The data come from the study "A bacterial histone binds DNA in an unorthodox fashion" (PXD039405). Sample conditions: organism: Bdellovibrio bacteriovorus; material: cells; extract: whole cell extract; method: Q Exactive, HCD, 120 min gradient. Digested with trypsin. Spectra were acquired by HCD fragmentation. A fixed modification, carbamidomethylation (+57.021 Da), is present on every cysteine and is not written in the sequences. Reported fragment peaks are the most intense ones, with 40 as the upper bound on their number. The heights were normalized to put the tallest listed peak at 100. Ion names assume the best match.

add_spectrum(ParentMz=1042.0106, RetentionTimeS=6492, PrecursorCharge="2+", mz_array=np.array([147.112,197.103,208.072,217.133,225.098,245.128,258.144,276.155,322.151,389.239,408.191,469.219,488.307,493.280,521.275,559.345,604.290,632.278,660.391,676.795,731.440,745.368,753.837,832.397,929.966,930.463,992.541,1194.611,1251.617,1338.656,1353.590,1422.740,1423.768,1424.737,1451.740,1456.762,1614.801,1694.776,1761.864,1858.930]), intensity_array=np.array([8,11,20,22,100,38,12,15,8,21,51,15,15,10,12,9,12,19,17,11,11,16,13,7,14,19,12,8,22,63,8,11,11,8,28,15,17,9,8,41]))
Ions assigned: 147.112: y1 +K | 276.155: y2 +E | 389.239: y3 +I | 488.307: y4 +V | 559.345: y5 +A | 660.391: y6 +T | 731.440: y7 +A | 992.541: y9 +NF | 1194.611: y11 +SD | 1251.617: y12 +G | 1338.656: y13 +S | 1451.740: y14 +I | 1614.801: y15 +Y | 1761.864: y16 +F | 1858.930: y17 +P | 929.966: y17 2+ | 225.098: b2 +SH | 322.151: b3 +P | 469.219: b4 +F | 632.278: b5 +Y | 745.368: b6 +I | 832.397: b7 +S | 676.795: b12 2+ | 1694.776: b16 | 258.144: y2-H2O | 753.837: b14-H2O 2+ | 197.103: a2 | 604.290: a5 | 217.133: int. PF-CO | 245.128: int. PF | 408.191: int. PFY | 521.275: int. PFYI | 930.463: y17 2+ 13C
Peptide: SHPFYISGSDNFATAVIEK - 99%
Mods: none
Error: +0.4 ppm
Source protein: Asparaginase (Bd2485, Q6MKB9)
Protein positions: 259-277
Taxon: Bdellovibrio bacteriovorus
Order not fixed by the main ion series: S1-H2, S9-D10, N11-F12